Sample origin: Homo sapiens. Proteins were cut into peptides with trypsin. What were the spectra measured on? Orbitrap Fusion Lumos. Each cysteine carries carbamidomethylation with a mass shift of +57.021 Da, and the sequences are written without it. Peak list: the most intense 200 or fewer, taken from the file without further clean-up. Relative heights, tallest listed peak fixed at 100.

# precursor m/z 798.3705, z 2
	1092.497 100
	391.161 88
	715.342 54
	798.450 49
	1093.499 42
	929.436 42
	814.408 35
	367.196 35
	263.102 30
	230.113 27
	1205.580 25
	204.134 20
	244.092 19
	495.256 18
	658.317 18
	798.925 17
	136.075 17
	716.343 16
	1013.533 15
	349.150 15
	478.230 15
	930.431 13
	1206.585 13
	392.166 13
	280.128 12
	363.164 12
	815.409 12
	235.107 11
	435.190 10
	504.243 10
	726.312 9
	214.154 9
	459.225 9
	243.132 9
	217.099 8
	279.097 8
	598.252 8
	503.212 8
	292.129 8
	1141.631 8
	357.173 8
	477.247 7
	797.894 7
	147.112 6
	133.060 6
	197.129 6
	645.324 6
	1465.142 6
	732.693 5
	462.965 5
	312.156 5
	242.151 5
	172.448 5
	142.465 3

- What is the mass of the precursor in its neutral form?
  A neutral mass of 1594.726 Da follows from (m/z − 1.00728) × 2.

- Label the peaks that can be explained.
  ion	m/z
immonium Y	136.08
y1	147.11
y2	204.13
QI-CO internal	214.15
a2	235.11
QI internal	242.15
DQ internal	244.09
b2	263.10
YD internal	279.10
YQ internal	292.13
GYQ internal	349.15
DQI internal	357.17
a3	363.16
y3	367.20
b3	391.16
b3 isotope	392.17
y4-H2O	477.25
y4-NH3	478.23
y4	495.26
b4	504.24
y5	658.32
y6	715.34
y6 isotope	716.34
y7	814.41
y7 isotope	815.41
y8	929.44
y8 isotope	930.43
y9	1092.50
y9 isotope	1093.50
y10	1205.58
y10 isotope	1206.59

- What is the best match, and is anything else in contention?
  FDQIYDVGYQYGK
ID confidence: high, 99%

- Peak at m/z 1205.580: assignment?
  The ion at m/z 1205.580 is y10, corresponding to the last 10 residues (IYDVGYQYGK), charge 1+.